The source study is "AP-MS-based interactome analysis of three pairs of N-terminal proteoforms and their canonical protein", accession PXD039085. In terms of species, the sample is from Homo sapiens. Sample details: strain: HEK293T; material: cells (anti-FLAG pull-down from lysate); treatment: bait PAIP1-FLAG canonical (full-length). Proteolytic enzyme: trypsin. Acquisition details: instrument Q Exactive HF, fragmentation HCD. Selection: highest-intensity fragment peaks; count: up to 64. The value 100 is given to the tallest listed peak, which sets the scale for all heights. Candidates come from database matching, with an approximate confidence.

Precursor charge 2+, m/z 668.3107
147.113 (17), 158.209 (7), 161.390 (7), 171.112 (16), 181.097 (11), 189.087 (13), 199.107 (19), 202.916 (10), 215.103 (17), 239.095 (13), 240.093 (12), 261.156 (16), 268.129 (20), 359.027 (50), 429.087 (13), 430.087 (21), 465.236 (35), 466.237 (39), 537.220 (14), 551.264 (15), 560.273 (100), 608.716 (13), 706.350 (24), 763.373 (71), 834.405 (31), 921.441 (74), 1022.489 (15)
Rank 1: DTPTSAGPNSFNK
Conf.: high
Mass error: -2.6 ppm
Intensity explained: 61%
Cleavages seen: 8 of 12
Source protein: PEST proteolytic signal-containing nuclear protein (PCNP, Q8WW12)
Position in protein: 138-150
Peak annotations: y1 = 147.113, int(TP-CO) = 171.112, int(TP-H2O) = 181.097, a2 = 189.087, int(TP) = 199.107, y2 = 261.156, y11-H2O 2+ = 551.264, y11 2+ = 560.273, y6 = 706.350, y7 = 763.373, y8 = 834.405, y9 = 921.441, y10 = 1022.489